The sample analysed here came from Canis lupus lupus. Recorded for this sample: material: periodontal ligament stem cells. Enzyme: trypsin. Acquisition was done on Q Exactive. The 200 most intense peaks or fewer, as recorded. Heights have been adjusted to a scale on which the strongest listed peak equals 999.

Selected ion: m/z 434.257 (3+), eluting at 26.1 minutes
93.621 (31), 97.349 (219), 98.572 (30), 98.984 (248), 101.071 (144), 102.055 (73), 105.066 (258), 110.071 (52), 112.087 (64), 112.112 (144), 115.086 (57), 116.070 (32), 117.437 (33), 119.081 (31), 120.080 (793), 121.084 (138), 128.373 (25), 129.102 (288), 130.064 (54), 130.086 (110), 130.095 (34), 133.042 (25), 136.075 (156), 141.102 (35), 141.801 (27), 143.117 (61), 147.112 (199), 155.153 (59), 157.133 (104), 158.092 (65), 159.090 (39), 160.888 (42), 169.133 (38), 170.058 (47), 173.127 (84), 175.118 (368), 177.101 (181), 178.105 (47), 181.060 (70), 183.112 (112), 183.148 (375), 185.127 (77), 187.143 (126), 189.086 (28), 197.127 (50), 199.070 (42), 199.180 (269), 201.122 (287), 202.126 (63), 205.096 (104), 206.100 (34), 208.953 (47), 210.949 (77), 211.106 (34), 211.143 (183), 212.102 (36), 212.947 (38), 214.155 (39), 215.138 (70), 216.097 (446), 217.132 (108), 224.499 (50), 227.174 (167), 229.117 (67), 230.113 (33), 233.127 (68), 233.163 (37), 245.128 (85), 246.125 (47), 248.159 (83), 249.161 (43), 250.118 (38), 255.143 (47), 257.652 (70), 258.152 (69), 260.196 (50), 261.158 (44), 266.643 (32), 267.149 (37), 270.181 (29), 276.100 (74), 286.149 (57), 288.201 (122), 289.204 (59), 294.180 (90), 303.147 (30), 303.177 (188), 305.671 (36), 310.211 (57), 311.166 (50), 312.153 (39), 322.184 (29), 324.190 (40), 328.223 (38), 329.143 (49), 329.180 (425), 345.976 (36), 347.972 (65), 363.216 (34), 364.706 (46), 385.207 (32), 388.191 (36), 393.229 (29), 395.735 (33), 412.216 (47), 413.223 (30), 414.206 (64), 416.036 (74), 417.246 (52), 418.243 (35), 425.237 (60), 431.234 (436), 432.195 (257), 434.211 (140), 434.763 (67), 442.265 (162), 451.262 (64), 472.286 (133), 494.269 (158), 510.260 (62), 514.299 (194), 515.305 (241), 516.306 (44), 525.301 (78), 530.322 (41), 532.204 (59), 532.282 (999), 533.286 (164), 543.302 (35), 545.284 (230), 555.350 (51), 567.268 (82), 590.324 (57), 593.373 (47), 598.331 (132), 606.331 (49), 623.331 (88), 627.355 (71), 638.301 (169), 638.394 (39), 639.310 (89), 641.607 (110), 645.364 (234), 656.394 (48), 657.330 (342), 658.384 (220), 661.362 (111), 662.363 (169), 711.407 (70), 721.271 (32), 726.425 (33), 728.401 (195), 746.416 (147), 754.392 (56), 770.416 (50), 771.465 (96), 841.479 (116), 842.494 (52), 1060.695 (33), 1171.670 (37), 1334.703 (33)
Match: SQLLLTLTQQR 99%
Formula: C56H101N17O18
Calculated mass: 1299.7510 Da
Matched intensity: 28%
Bond coverage: 9 of 10
Organism: Canis lupus
Neutral mass: 1299.749 Da
Fragment matches: y1 (175.12); y2 (303.18); y3 (431.23); y4 (532.28); y4 2+ (266.64); y5 (645.36); y6 (746.42); b2 (216.10); b3 (329.18); b4 (442.27); b5 (555.35); b6 (656.39); y1-NH3 (158.09); y2-NH3 (286.15); y3-H2O (413.22); y3-NH3 (414.21); y5-H2O (627.36); y6-H2O (728.40); y6-H2O 2+ (364.71); y7-H2O (841.48); b2-NH3 (199.07); b3-NH3 (312.15); b4-NH3 (425.24); int LLT-H2O (310.21); int LLT (328.22); imm. Q (101.07); imm. R-NH3 (112.09); y4 iso1 (533.29)